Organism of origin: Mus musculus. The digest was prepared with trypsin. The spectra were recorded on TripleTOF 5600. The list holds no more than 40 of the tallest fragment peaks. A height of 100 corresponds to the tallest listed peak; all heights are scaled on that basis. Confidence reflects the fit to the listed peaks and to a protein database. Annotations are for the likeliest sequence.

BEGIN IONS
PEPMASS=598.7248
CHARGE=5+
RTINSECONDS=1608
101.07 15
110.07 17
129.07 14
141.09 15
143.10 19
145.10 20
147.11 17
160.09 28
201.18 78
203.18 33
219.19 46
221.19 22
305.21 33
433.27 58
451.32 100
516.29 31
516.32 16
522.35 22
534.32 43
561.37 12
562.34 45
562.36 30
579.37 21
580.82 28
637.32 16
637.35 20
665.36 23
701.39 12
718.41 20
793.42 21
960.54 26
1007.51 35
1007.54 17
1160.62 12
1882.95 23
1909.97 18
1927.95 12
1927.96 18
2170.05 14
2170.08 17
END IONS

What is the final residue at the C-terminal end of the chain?
K, that is, lysine.

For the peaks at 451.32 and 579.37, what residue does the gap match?
That is a gap of 128.05, so it matches glutamine (Q) (residue mass 128.06).

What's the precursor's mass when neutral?
In daltons, 2988.588, from (m/z − 1.00728) × 5.

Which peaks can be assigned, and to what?
451.32 -> y1, 579.37 -> y2, 433.27 -> b1, 534.32 -> b2, 665.36 -> b3, 793.42 -> b4, 1007.51 -> b6, 1927.96 -> b14, 2170.08 -> b16, 561.37 -> y2-H2O, 562.34 -> y2-NH3, 1909.97 -> b14-H2O, 637.35 -> a3, 101.07 -> Imm-Q, 110.07 -> Imm-H, 305.21 -> tag ion

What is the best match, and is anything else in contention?
(+304.21)-QTMQVDEHARPQTTLEQLQK(+304.21), 0.99

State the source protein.
3-ketoacyl-CoA thiolase, mitochondrial (Acaa2, Q8BWT1), residues 215 to 234.

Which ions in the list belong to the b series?
b1, b2, b3, b4, b6, b14 and b16.

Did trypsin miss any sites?
Zero.

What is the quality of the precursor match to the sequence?
Calculated m/z 598.7255 implies an error of -1.2 ppm.